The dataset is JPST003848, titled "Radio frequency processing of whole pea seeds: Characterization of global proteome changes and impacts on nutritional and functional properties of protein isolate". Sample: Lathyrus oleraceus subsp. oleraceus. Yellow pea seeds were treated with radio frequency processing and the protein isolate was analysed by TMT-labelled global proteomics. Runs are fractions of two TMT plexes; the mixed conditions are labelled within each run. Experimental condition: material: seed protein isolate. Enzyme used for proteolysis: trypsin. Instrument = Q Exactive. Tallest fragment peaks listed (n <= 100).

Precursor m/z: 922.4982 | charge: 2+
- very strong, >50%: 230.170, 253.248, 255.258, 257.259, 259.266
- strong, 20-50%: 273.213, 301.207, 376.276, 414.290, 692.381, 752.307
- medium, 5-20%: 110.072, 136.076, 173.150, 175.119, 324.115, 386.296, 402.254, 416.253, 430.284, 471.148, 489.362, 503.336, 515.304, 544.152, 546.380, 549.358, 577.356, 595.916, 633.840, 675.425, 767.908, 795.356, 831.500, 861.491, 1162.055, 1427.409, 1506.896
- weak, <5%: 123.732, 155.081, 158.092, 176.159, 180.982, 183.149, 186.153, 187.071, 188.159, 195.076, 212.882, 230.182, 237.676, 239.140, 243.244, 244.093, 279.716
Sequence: [+229.1629]-AIYDQYGEEGLK[+229.1629] (almost certain)
Mods: a TMT 6/10/11-plex tag on the N-terminus and a TMT 6/10/11-plex tag on K12 | Molecular formula: C78[13C]8H132N16[15N]2O26 | Explained intensity: 34%
Fragment matches: 376.276 [y1], 489.362 [y2], 546.380 [y3], 675.425 [y4], 861.491 [y6], 301.207 [b1], 414.290 [b2], 577.356 [b3], 692.381 [b4], 273.213 [a1], 386.296 [a2], 549.358 [a3], 136.076 [Imm-Y], 230.170 [intact tag]